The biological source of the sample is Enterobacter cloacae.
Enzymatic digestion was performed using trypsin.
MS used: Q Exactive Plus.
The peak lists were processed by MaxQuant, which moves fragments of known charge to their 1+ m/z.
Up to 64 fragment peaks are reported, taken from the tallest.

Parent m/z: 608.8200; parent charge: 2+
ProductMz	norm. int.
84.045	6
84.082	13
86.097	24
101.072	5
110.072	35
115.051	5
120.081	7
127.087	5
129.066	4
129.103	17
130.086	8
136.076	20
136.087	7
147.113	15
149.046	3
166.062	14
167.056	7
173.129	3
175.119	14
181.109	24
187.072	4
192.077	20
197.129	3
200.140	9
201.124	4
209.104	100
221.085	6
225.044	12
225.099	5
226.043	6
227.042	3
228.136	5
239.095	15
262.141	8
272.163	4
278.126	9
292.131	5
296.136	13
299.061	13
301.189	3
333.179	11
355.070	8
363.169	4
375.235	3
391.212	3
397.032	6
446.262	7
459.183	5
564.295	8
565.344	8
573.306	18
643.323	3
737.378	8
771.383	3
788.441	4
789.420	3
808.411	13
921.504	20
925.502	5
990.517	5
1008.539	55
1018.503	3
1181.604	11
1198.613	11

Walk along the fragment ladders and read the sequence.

For precursor m/z 608.8200 and charge 2+: neutral mass 1215.625 Da.

In the y series, reading runs from the C-terminus and begins at water plus a proton (19.018):
y1 147.113: +128.095 = K
y2 262.141: +115.028 = D
y3 333.179: +71.038 = A
y4 446.262: +113.083 = L/I
y6 737.378: +291.116 = a gap (could be Q + Y, in either order)
y7 808.411: +71.033 = A
y8 921.504: +113.093 = L/I
y9 1008.539: +87.035 = S
From the last y ion to the intact peptide (MH+): 208.09 = a gap (could be A + H, in either order)

b ions read from the N-terminal end; the starting point is a proton (1.007):
b2 209.104: +208.097 = a gap (could be A + H, in either order)
b3 296.136: +87.032 = S
b ion 643.323: +347.187 = a stretch that the mass alone does not identify
b ion 771.383: +128.060 = Q

Given the precursor mass, the b ion at 643.323 and the y ion at 737.378 break bonds that are 163.06 apart: Y

Putting the steps together: {208.097}SLAYQLADK. This is not a full sequence. Read L as L or I.

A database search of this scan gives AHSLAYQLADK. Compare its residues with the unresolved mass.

- AH: calculated 208.096, observed 208.097
Calculated mass 1215.625 Da; observed 1215.625 Da.

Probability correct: 99%
Fragment assignments:
147.113: y1
262.141: y2
333.179: y3
446.262: y4
737.378: y6
808.411: y7
921.504: y8
1008.539: y9
573.306: y10 2+
209.104: b2
296.136: b3
643.323: b6
771.383: b7
129.103: y1-H2O
130.086: y1-NH3
990.517: y9-H2O
564.295: y10-H2O 2+
278.126: b3-H2O
391.212: b4-H2O
181.109: a2
173.129: internal-SL-CO
187.072: internal-AD
201.124: internal-SL
225.099: internal-HS
272.163: internal-SLA
292.131: internal-YQ
363.169: internal-AYQ
84.045: immonium Q-NH3
84.082: immonium K-NH3
86.097: immonium L/I
101.072: immonium Q
110.072: immonium H
136.076: immonium Y